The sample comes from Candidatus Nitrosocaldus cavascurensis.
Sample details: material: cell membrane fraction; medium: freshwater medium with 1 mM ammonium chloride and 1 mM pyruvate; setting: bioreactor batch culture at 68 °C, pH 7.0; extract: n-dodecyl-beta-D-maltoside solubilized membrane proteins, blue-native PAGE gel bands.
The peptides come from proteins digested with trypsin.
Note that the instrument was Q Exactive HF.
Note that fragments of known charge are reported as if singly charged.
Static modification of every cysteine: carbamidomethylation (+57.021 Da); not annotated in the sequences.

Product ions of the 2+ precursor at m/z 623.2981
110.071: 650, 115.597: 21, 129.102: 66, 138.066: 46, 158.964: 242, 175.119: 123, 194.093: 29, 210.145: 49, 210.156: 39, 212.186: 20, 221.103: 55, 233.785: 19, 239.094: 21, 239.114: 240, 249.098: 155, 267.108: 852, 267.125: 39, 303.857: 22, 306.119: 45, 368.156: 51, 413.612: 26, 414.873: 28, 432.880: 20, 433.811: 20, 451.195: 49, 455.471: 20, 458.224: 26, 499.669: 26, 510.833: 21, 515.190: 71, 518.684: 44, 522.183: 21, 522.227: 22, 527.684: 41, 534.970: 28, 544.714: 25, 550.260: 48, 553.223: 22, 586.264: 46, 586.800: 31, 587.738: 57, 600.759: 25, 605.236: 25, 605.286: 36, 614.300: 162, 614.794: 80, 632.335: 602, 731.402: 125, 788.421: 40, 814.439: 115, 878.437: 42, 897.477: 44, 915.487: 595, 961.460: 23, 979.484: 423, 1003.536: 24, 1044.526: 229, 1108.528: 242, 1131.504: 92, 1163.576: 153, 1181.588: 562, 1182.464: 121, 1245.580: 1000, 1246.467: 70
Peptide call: HETM[Oxidation]VPSSSVR (99%)
Modified residues: oxidation on M4 | Intensity explained: 68% | Organism: Candidatus Nitrosocaldus | Observed mass: 1244.582 Da | Order not shown by the fragments: P6-V10
Labelled peaks:
110.071: 650 imm. H, 115.597: 21 unknown, 129.102: 66 unknown, 138.066: 46 unknown, 158.964: 242 unknown, 175.119: 123 y1, 194.093: 29 unknown, 210.145: 49 unknown, 210.156: 39 unknown, 212.186: 20 unknown, 221.103: 55 unknown, 233.785: 19 unknown, 239.094: 21 unknown, 239.114: 240 a2, 249.098: 155 b2-H2O, 267.108: 852 b2, 267.125: 39 unknown, 303.857: 22 unknown, 306.119: 45 unknown, 368.156: 51 b3, 413.612: 26 unknown, 414.873: 28 unknown, 432.880: 20 unknown, 433.811: 20 unknown, 451.195: 49 b4-CH4SO, 455.471: 20 unknown, 458.224: 26 internal PSSSV, 499.669: 26 unknown, 510.833: 21 unknown, 515.190: 71 b4, 518.684: 44 unknown, 522.183: 21 unknown, 522.227: 22 unknown, 527.684: 41 unknown, 534.970: 28 unknown, 544.714: 25 unknown, 550.260: 48 b5-CH4SO, 553.223: 22 unknown, 586.264: 46 unknown, 586.800: 31 unknown, 587.738: 57 unknown, 600.759: 25 unknown, 605.236: 25 unknown, 605.286: 36 unknown, 614.300: 162 unknown, 614.794: 80 unknown, 632.335: 602 y6, 731.402: 125 y7, 788.421: 40 unknown, 814.439: 115 y8-CH4SO, 878.437: 42 y8, 897.477: 44 unknown, 915.487: 595 y9-CH4SO, 961.460: 23 unknown, 979.484: 423 y9, 1003.536: 24 unknown, 1044.526: 229 y10-CH4SO, 1108.528: 242 y10, 1131.504: 92 unknown, 1163.576: 153 unknown, 1181.588: 562 unknown, 1182.464: 121 unknown, 1245.580: 1000 p, 1246.467: 70 unknown